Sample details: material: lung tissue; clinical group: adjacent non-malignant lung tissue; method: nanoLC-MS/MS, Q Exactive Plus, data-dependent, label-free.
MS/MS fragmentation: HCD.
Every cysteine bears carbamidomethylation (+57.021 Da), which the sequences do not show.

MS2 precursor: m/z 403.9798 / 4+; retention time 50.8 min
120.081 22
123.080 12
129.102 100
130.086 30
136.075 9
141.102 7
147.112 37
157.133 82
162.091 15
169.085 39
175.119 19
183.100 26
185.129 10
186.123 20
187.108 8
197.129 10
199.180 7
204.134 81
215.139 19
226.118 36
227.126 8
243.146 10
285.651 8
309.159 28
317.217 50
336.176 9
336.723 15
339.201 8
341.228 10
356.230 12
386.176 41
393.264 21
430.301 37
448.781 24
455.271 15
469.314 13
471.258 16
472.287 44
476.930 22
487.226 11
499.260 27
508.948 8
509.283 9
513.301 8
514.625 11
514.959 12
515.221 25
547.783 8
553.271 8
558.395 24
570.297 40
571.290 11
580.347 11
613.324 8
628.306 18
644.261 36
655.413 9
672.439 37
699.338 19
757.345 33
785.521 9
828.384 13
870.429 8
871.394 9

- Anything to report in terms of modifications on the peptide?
  Negative.

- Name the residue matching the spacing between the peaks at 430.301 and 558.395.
  That is a gap of 128.094, so it matches lysine (K) (residue mass 128.095).

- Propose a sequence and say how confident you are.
  AIRNDEELNKLLGK (almost certain)

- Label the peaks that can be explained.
  - y1-H2O, 129.102
- y1-NH3, 130.086
- y1, 147.112
- a2, 157.133
- b2, 185.129
- y2-H2O, 186.123
- y2-NH3, 187.108
- y2, 204.134
- int NK, 243.146
- b5++, 285.651
- y3, 317.217
- y6++, 336.723
- b3, 341.228
- int LNK, 356.230
- int RND, 386.176
- y7++, 393.264
- y4, 430.301
- y8-H2O++, 448.781
- b4, 455.271
- int LNKL, 469.314
- y12+++, 476.930
- int IRND, 499.260
- y9-H2O++, 513.301
- y13+++, 514.625
- y13+++ iso1, 514.959
- int RNDE, 515.221
- b5-NH3, 553.271
- y5, 558.395
- b5, 570.297
- y6-NH3, 655.413
- y6, 672.439
- b6, 699.338
- y7, 785.521
- b7, 828.384

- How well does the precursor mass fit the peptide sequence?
  Using the theoretical m/z of 403.9809, one obtains an error of -2.7 ppm.